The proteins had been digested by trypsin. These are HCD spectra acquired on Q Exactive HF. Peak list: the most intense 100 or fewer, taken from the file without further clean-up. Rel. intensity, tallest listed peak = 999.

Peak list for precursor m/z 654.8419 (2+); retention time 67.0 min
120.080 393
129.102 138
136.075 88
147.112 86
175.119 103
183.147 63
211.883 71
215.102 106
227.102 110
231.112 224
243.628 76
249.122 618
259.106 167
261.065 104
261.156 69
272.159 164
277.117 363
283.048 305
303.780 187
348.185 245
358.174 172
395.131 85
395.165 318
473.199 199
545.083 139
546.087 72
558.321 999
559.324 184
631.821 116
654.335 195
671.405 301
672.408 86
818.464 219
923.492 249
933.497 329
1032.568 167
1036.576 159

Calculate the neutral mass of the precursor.
The m/z less the proton mass (1.00728), all multiplied by 2, is 1307.669 Da.

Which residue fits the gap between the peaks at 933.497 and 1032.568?
The step is 99.071; valine (V) has residue mass 99.068 and matches it.

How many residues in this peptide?
Length: 11 residues.

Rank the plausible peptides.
{"EFVDFLPLSNK": 0.99}

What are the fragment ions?
imm F at 120.080; y1-H2O at 129.102; y1 at 147.112; internal VD at 215.102; a2 at 249.122; b2-H2O at 259.106; y2 at 261.156; b2 at 277.117; y3 at 348.185; b3-H2O at 358.174; b4-H2O at 473.199; y5 at 558.321; y5 13C at 559.324; y6 at 671.405; y6 13C at 672.408; y7 at 818.464; y8 at 933.497; y9 at 1032.568

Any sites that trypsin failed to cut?
Missed cleavages: none.